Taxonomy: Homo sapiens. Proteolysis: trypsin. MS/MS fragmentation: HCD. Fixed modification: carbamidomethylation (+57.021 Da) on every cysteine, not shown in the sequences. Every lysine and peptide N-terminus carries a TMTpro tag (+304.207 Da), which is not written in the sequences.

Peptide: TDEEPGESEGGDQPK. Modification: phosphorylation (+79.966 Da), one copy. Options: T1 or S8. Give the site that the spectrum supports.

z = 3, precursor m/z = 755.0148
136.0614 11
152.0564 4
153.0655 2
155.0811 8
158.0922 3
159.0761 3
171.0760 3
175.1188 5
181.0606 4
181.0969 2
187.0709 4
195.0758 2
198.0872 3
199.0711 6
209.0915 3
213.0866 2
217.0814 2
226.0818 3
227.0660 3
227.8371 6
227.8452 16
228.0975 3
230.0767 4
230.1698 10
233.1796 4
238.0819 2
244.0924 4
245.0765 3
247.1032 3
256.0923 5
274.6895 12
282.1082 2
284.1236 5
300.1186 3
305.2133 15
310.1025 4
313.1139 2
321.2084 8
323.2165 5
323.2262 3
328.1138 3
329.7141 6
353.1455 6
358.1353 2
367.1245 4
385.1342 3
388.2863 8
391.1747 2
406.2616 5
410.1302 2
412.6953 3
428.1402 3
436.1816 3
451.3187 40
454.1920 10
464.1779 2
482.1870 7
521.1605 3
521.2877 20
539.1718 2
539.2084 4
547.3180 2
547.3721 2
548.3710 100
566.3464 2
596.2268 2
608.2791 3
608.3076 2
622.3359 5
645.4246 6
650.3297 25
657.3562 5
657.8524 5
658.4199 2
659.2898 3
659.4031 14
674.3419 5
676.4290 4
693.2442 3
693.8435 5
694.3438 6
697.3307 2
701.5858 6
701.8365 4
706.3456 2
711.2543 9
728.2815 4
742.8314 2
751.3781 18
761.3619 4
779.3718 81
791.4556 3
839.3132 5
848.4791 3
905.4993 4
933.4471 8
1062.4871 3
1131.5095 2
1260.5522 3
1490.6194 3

S8 accounts for b(2) at 521.2877, b(3) at 650.3297 and b(4) at 779.3718, which T1 cannot do. The modified site is S8, giving TDEEPGES(ph)EGGDQPK.

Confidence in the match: secure
Annotated peaks:
155.0811	internal PG
159.0761	internal GE-CO
187.0709	internal GE
217.0814	internal DE-CO
227.0660	internal DE-H2O
230.0767	internal GGD
244.0924	internal DQ
245.0765	internal DE
274.6895	y(2)++
284.1236	internal EPG
305.2133	tag ion
358.1353	internal GGDQ
406.2616	b(1)
451.3187	y(1)
521.2877	b(2)
548.3710	y(2)
622.3359	a(3)
650.3297	b(3)
658.4199	y(3)-H2O
659.4031	y(3)-NH3
676.4290	y(3)
693.8435	y(11)-H3PO4++
694.3438	y(11)-H3PO4++ isotope
742.8314	y(11)++
751.3781	a(4)
761.3619	b(4)-H2O
779.3718	b(4)
791.4556	y(4)
848.4791	y(5)
905.4993	y(6)
933.4471	b(6)
1062.4871	b(7)
1131.5095	b(8)-H3PO4
1260.5522	b(9)-H3PO4